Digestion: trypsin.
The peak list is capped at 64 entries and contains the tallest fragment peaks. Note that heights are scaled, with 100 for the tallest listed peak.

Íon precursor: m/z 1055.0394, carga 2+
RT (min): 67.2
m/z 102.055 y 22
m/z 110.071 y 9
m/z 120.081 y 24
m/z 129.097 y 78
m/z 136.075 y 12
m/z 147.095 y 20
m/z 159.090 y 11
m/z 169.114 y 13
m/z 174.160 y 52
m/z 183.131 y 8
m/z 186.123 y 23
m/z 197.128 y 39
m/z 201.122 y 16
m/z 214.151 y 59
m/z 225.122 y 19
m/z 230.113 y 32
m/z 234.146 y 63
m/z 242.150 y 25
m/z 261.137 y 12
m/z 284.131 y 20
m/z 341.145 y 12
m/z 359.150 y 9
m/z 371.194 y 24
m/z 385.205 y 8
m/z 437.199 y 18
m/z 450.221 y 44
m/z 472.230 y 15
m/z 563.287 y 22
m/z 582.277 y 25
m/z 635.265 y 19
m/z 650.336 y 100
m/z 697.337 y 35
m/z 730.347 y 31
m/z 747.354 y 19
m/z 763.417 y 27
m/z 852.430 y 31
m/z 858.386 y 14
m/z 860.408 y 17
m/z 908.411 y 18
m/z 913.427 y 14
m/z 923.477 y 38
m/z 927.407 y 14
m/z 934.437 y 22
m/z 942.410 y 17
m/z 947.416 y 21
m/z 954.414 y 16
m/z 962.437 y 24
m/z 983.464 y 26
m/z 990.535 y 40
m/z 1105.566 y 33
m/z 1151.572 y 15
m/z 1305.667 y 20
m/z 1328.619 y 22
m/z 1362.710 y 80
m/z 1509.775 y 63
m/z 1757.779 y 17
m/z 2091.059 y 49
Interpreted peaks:
y2 +SK 234.146
y4 +TN[+0.9840] 450.221
y6 +SL 650.336
y7 +I 763.417
y9 +NL 990.535
y10 +D 1105.566
y12 +SL 1305.667
y13 +G 1362.710
y14 +F 1509.775
b2 +QI 242.150
b3 +E 371.194
b6 +TQF 747.354
b2-NH3 225.122
b5-H2O 582.277
b6-NH3 730.347
a2 214.151
int. SL 201.122
int. TQ 230.113
imm. E 102.055
imm. F 120.081
Interpretation: QIETQFGSLDNLISLTN[+0.9840]SK - very high
PTMs: deamidation on N17 | Formula: C91H149N23O34 | Share of listed intensity explained: 49% | Cleavages seen: 11 of 18 | Stretches of unproven order: Q1-I2, T4-Q5, S8-L9, N11-L12, S14-L15, T16-N17, S18-K19